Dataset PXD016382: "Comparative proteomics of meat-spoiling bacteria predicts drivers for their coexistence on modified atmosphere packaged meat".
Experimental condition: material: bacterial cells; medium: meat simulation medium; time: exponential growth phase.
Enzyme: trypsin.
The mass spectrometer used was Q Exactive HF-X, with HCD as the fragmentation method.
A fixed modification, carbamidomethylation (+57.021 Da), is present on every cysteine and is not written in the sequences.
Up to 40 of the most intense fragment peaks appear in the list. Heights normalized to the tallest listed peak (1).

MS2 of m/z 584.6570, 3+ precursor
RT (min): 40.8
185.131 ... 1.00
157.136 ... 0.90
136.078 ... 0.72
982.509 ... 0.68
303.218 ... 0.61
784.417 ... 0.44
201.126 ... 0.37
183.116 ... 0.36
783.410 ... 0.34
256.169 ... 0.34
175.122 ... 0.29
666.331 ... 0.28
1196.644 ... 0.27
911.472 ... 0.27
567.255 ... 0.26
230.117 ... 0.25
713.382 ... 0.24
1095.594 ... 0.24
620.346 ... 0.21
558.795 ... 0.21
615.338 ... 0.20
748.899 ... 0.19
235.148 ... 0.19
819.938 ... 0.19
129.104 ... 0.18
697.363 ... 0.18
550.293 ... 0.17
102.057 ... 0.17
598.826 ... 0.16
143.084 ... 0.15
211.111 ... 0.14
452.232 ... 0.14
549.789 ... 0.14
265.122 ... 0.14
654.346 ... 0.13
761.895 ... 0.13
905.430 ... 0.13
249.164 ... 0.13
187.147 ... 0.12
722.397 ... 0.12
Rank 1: LAAATQTIAQYTTDKR
Confidence in the match: 99%
PTMs: none
Molecular formula: C75H126N22O26
Calculated mass: 1750.9214 Da
Mass error: +15.9 ppm
Bond coverage: 12 of 15
Source protein: Uncharacterized protein (BTBSAS_90058, A0A1D2LPM0)
Protein positions: 163-178
Taxon: Brochothrix thermosphacta
What each peak is: 175.122 is y1; 303.218 is y2; 620.346 is y5; 783.410 is y6; 911.472 is y7; 982.509 is y8; 1095.594 is y9; 1196.644 is y10; 598.826 is y10^2; 713.382 is y12^2; 748.899 is y13^2; 784.417 is y14^2; 819.938 is y15^2; 185.131 is b2; 256.169 is b3; 654.346 is y11-NH3^2; 157.136 is a2; 143.084 is int AA; 230.117 is int TQ; 265.122 is int YT; 136.078 is imm Y